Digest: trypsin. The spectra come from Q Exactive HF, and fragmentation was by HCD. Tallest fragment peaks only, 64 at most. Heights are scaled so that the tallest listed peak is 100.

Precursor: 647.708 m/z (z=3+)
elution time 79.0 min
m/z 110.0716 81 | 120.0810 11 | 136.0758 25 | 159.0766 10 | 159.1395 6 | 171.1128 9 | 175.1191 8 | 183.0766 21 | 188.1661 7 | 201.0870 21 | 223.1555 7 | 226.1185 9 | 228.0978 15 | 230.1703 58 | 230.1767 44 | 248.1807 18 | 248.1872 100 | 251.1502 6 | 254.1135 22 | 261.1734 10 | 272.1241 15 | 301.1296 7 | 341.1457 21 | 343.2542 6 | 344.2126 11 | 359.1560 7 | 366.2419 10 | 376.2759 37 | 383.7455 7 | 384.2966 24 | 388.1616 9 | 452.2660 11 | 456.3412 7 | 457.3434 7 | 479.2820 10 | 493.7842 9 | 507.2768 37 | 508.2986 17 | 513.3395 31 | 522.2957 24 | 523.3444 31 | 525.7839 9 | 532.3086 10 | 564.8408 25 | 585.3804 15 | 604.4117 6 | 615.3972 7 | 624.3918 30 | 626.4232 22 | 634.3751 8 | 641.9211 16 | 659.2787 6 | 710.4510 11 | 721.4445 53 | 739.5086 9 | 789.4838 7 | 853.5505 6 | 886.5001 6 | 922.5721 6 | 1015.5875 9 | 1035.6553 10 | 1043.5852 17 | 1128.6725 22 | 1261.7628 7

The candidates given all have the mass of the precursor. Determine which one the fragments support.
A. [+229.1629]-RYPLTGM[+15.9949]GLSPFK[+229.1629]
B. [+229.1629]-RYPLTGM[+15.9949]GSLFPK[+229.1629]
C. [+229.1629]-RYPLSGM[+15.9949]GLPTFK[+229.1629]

Candidate C, [+229.1629]-RYPLSGM[+15.9949]GLPTFK[+229.1629].

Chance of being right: 0.99
Annotation:
- immonium F, 120.08
- immonium Y, 136.08
- tag ion, 230.17
- y1, 376.28
- b6++, 452.27
- y2, 523.34
- b7++, 525.78
- b2-NH3, 532.31
- y3, 624.39
- y4, 721.44
- b6-NH3, 886.50
- b8-CH4SO, 1043.59